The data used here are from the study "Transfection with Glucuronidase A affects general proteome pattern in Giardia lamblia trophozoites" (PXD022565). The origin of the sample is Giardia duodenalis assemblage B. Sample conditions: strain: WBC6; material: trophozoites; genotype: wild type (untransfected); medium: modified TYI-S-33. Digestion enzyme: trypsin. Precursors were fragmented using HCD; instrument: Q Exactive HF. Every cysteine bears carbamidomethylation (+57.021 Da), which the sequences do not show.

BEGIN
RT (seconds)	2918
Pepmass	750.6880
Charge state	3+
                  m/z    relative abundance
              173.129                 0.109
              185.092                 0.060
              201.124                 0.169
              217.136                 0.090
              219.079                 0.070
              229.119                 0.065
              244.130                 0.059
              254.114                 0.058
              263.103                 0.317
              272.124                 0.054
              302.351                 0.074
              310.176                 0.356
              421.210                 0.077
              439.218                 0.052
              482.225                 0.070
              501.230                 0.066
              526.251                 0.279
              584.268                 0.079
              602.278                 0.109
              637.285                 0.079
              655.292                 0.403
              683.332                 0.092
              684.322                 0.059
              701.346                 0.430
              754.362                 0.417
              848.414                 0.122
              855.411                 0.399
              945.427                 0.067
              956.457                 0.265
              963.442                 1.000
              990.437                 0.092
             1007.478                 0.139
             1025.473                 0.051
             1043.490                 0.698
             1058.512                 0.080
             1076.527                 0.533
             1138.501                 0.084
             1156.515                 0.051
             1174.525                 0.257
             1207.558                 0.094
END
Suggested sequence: KDEQTVFDIMSTTVESEYK (confidence 0.99)
Modified residues: none
Chemical formula: C97H152N22O37S
Theoretical neutral mass: 2249.0409 Da
Precursor error: +0.5 ppm
Share of listed intensity explained: 91%
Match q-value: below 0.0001
Neutral mass: 2249.042 Da
Residues whose order the peaks leave open: K1-D2, E3-Q4, Y18-K19
What each peak is: 173.129 = internal TV-CO, 201.124 = internal TV, 219.079 = internal MS, 229.119 = internal DI, 244.130 = b2, 263.103 = internal FD, 310.176 = y2, 421.210 = y3-H2O, 439.218 = y3, 482.225 = b8²⁺, 501.230 = b4, 526.251 = y4, 584.268 = b5-H2O, 602.278 = b5, 637.285 = y5-H2O, 655.292 = y5, 683.332 = b6-H2O, 684.322 = b6-NH3, 701.346 = b6, 754.362 = y6, 848.414 = b7, 855.411 = y7, 945.427 = b8-H2O, 956.457 = y8, 963.442 = b8, 1025.473 = y9-H2O, 1043.490 = y9, 1058.512 = b9-H2O, 1076.527 = b9, 1156.515 = y10-H2O, 1174.525 = y10, 1207.558 = b10